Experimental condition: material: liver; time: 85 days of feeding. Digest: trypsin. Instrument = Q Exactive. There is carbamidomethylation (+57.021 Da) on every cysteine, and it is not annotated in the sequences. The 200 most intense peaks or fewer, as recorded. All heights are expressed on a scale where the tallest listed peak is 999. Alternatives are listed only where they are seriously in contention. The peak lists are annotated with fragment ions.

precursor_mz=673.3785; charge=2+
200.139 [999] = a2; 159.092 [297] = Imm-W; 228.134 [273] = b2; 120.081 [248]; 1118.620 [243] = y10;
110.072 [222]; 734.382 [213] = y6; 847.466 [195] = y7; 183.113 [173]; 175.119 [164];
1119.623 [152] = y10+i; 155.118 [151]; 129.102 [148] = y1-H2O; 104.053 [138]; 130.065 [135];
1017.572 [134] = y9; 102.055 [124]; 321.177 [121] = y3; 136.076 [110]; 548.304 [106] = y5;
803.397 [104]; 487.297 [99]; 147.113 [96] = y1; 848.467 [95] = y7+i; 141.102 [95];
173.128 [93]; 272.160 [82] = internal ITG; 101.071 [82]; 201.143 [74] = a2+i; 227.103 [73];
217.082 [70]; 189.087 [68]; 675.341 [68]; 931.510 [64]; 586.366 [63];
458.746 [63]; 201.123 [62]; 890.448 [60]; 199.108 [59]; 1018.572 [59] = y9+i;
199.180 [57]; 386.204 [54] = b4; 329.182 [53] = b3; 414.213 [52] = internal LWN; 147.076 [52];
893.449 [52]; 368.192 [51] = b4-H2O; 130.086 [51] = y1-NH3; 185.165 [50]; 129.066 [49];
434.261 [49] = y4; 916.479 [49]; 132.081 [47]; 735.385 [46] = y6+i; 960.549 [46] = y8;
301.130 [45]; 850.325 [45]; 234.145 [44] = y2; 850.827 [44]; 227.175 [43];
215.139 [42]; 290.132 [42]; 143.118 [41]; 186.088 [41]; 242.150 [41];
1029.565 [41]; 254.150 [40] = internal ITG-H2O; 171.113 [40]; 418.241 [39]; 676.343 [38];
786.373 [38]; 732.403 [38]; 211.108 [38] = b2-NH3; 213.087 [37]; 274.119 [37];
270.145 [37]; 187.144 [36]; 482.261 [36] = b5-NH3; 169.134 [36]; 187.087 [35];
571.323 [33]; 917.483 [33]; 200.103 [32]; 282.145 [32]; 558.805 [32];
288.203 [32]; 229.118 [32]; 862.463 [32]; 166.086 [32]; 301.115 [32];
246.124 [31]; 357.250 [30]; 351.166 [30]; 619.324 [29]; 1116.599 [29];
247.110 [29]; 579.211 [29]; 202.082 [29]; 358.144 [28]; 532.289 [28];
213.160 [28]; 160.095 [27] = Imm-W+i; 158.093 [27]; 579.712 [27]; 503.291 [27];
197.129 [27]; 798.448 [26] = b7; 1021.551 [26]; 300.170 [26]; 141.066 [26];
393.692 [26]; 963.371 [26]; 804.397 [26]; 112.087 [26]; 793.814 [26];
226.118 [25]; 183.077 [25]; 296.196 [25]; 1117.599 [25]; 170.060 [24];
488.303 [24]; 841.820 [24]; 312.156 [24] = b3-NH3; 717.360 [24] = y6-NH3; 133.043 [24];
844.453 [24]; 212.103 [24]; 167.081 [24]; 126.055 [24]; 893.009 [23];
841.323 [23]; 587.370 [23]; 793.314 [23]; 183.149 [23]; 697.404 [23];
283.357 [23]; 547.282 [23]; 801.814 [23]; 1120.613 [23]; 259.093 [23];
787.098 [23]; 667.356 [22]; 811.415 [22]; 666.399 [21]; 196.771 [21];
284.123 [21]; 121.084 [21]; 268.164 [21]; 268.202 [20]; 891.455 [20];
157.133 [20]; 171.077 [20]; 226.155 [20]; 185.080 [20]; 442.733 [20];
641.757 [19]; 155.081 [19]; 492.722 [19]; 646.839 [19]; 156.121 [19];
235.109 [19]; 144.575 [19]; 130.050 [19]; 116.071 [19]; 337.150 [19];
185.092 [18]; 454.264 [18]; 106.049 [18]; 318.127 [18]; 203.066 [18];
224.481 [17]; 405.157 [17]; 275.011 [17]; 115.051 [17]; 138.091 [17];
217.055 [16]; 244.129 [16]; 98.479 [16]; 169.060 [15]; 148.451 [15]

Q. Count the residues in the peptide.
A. A total of 12 residues.

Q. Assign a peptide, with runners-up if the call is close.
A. NITGILWNLSSK
Match probability: 99%